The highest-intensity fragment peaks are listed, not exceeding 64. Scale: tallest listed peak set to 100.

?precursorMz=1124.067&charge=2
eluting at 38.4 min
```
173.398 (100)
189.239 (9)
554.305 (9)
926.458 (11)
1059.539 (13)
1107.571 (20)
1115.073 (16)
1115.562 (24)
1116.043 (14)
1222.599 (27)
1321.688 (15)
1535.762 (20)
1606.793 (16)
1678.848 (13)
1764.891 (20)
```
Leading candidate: PQSGLSAADVVYEVQAEGGITR (90%)
Modified residues: none; Explained intensity: 49%; Bonds covered: 6 of 21; Source protein: Putative lipoprotein YerB (yerB, A0A0D8FX20); Taxon: Ferrimicrobium acidiphilum; Residues the ladder does not order: P1-L5, S6-A7, D9-V10, E13-R22
Fragment annotation: 1222.599 -> y11, 1115.562 -> precursor-NH3 2+, 1535.762 -> y14, 1764.891 -> y17, 1115.073 -> precursor-H2O 2+, 1606.793 -> y15, 1321.688 -> y12, 1059.539 -> y10, 926.458 -> b10

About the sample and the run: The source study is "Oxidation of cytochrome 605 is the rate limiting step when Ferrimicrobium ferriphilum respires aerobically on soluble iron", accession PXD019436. The material is from Ferrimicrobium acidiphilum DSM 19497. Sample conditions: run type: fraction series; strain: DSM 19497; material: cells; fraction: basic reverse phase fraction 08. Peptides were produced with trypsin as the protease. Measured on Orbitrap Fusion (HCD).